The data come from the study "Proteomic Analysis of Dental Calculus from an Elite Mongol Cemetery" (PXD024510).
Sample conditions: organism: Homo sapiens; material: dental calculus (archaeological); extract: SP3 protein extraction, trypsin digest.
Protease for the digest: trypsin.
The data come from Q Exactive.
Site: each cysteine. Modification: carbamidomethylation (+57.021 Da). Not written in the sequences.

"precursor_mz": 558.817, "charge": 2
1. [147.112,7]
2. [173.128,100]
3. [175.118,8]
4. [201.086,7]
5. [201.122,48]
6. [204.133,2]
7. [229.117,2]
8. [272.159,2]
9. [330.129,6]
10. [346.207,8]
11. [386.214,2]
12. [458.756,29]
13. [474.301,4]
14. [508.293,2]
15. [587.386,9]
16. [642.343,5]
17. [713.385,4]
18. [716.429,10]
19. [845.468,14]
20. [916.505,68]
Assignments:
173.13  a2
916.51  y9
201.12  b2
458.76  y9 2+
845.47  y8
716.43  y7
587.39  y6
346.21  y4
201.09  int. AE
147.11  y1
330.13  int. AEE
474.30  y5
272.16  b3
386.21  b7 2+
204.13  y2
508.29  y10 2+
Peptide: TVAEELKAAGK
Assignment confidence: 0.99
Modified residues: none
Formula: C48H85N13O17
Theoretical neutral mass: 1115.6186 Da
Bonds covered: 9 of 10
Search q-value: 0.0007
Order not shown by the fragments: none